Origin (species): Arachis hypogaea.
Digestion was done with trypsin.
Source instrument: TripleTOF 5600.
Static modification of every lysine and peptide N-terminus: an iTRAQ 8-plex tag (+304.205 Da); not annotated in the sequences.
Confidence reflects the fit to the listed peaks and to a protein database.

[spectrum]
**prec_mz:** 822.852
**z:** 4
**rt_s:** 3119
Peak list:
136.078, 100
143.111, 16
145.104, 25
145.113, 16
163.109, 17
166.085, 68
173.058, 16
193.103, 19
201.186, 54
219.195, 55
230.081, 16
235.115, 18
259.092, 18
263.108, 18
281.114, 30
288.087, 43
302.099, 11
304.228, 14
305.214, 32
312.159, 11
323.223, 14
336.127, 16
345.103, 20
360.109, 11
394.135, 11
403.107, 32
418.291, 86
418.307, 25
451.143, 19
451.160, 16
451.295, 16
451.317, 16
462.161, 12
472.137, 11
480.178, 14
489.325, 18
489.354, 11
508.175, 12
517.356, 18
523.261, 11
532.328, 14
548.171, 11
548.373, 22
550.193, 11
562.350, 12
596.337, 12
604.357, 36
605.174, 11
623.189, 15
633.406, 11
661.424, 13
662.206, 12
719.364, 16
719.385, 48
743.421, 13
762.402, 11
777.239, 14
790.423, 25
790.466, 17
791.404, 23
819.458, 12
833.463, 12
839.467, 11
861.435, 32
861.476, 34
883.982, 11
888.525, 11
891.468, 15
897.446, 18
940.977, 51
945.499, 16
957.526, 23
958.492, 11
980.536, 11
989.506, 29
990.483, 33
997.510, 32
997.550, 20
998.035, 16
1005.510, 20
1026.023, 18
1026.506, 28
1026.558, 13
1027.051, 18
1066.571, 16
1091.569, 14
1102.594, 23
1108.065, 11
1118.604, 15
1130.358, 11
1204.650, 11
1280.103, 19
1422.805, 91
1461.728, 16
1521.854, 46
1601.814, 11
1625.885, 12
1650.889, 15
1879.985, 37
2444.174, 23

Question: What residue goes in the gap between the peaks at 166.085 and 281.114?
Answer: The match is aspartate (D): gap 115.029, residue mass 115.027.

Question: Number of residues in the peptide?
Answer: 25 amino acid residues.

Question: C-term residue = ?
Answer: Phenylalanine (F)

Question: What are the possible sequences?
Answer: IADDAAEKVEDDLGYDDGGYDGDDF [confident]

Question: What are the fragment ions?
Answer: 136.08 (immonium Y); 166.09 (y1+); 263.11 (y2-H2O+); 281.11 (y2+); 302.10 (int ADD); 345.10 (int DDGG); 403.11 (int DGDD); 418.29 (b1+); 451.14 (int GYDD); 489.33 (b2+); 604.36 (b3+); 719.39 (b4+); 790.42 (b5+); 833.46 (a6+); 861.48 (b6+); 940.98 (b12++); 990.48 (b7+); 997.55 (b13++); 1026.02 (b14++); 1422.81 (b8+); 1521.85 (b9+); 1650.89 (b10+); 2444.17 (b17+)

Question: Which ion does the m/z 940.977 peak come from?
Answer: The signal at m/z 940.977 corresponds to b12++, namely the first 12 residues (IADDAAEKVEDD), charge 2+.

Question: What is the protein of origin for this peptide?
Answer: C2 domain-containing protein (Ahy_A05g021939, A0A445CZ41), residues 268 to 292.

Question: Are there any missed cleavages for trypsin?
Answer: Cleavage did not occur after K8; the total is 1.